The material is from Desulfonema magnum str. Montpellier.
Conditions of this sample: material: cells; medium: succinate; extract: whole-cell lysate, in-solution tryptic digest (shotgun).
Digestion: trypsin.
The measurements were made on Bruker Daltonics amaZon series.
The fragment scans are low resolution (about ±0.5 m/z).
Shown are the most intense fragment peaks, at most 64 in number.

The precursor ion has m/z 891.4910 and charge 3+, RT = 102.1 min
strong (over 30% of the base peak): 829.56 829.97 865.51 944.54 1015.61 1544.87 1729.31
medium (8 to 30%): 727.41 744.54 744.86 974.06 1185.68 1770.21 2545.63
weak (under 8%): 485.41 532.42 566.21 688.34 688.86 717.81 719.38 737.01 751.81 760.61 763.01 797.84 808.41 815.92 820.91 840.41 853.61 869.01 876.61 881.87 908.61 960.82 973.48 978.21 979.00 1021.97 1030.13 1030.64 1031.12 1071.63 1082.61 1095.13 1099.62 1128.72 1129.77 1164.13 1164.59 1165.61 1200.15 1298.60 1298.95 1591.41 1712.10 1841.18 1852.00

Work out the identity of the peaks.
944.54 (y(10)), 1729.31 (b(18)), 1015.61 (y(11)), 829.56 (b(17)^2), 1544.87 (b(16)), 1185.68 (y(13)), 744.54 (b(15)^2), 1712.10 (b(18)-17), 815.92 (y(26)^3), 688.34 (b(14)^2), 1164.59 (b(24)^2), 973.48 (y(21)^2), 532.42 (y(6)), 1298.95 (y(14)), 1128.72 (y(12)), 978.21 (b(20)^2), 1099.62 (b(23)^2), 485.41 (b(5)), 1030.13 (y(22)^2)

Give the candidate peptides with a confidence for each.
1. KVASVEIPVHAAGDLGIAPESVGEAGAK, probability 99%

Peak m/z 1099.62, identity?
The annotation at m/z 1099.62 is b(23)^2, which stands for the first 23 residues (KVASVEIPVHAAGDLGIAPESVG), charge 2+.

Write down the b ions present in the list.
b5, b14, b15, b16, b17, b18, b20, b23 and b24.

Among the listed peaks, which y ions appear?
y6, y10, y11, y12, y13, y14, y21, y22 and y26.

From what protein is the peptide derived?
Electron transfer flavoprotein subunit beta (dnm_006990, A0A975BGM3), residues 196 to 223.